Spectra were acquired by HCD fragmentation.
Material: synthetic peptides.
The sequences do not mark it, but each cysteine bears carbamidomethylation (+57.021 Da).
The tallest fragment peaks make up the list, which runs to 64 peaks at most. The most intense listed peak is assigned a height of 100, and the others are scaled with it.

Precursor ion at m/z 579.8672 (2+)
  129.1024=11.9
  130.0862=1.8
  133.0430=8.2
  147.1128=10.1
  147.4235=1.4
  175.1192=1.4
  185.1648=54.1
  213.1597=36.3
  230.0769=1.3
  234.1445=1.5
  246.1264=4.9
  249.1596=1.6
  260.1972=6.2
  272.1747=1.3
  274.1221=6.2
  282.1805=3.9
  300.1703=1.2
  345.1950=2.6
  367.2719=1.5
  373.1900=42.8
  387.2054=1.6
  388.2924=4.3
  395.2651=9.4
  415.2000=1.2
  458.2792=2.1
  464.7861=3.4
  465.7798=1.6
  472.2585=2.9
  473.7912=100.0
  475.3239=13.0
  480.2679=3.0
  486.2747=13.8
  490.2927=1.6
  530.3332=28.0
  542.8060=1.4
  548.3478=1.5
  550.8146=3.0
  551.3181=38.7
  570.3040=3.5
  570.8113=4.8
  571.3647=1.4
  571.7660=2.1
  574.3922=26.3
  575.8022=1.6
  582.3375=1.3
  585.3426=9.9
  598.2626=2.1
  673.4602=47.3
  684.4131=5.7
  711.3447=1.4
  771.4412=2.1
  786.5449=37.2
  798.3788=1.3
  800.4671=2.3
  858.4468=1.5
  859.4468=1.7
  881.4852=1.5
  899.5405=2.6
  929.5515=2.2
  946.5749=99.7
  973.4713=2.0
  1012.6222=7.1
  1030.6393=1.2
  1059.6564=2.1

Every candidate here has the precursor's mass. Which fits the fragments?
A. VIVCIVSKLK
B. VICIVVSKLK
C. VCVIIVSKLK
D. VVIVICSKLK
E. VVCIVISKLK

Option: B; peptide: VICIVVSKLK. Matched b and y ions by option: 16 for A, 19 for B, 13 for C, 10 for D and 11 for E.

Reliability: very strong, 99%
Explained peaks: 129.1024 [y1-18], 130.0862 [y1-17], 133.0430 [immonium C(cam)], 147.1128 [y1], 185.1648 [a2], 213.1597 [b2], 246.1264 [int IC-28], 260.1972 [y2], 274.1221 [int IC], 345.1950 [a3], 373.1900 [b3], 387.2054 [int ICI], 388.2924 [y3], 458.2792 [a4], 464.7861 [y8-18^2], 472.2585 [int CIVV], 473.7912 [y8^2], 475.3239 [y4], 486.2747 [b4], 530.3332 [y9^2], 574.3922 [y5], 585.3426 [b5], 673.4602 [y6], 684.4131 [b6], 771.4412 [b7], 786.5449 [y7], 899.5405 [b8], 929.5515 [y8-17], 946.5749 [y8], 1012.6222 [b9], 1059.6564 [y9]